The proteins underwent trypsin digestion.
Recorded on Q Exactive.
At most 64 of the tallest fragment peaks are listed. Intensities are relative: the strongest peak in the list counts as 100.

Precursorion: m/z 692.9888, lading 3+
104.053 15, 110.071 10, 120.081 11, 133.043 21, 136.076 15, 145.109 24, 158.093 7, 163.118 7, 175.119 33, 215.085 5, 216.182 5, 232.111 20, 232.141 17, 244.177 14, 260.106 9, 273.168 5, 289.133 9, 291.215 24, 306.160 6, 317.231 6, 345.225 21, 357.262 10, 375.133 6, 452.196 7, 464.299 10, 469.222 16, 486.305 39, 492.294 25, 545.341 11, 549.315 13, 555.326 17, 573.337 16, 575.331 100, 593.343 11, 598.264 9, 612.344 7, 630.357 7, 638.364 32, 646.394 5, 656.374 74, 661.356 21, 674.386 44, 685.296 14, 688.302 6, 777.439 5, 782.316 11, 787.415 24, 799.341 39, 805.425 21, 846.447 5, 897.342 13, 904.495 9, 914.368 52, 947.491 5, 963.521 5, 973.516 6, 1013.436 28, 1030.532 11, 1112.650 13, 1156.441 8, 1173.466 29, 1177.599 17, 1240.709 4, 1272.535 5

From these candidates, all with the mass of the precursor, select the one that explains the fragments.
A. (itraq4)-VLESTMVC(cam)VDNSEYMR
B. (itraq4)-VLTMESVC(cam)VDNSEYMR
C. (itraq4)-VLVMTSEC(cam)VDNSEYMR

Choose A, (itraq4)-VLESTMVC(cam)VDNSEYMR. Matched ions (b and y): 17 for A, 14 for B and 12 for C.

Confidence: secure, 99%
Assigned peaks: 104.053 [imm M]; 133.043 [imm C(cam)]; 136.076 [imm Y]; 145.109 [tag ion]; 158.093 [y(1)-NH3]; 175.119 [y(1)]; 216.182 [a(1)]; 232.111 [internal-VC(cam)-CO]; 244.177 [b(1)]; 260.106 [internal-VC(cam)]; 289.133 [y(2)-NH3]; 306.160 [y(2)]; 357.262 [b(2)]; 375.133 [internal-C(cam)VD]; 452.196 [y(3)-NH3]; 469.222 [y(3)]; 486.305 [b(3)]; 545.341 [a(4)]; 555.326 [b(4)-H2O]; 573.337 [b(4)]; 598.264 [y(4)]; 646.394 [a(5)]; 656.374 [b(5)-H2O]; 674.386 [b(5)]; 685.296 [y(5)]; 782.316 [y(6)-NH3]; 787.415 [b(6)-H2O]; 799.341 [y(6)]; 805.425 [b(6)]; 897.342 [y(7)-NH3]; 904.495 [b(7)]; 914.368 [y(7)]; 1013.436 [y(8)]; 1156.441 [y(9)-NH3]; 1173.466 [y(9)]; 1272.535 [y(10)]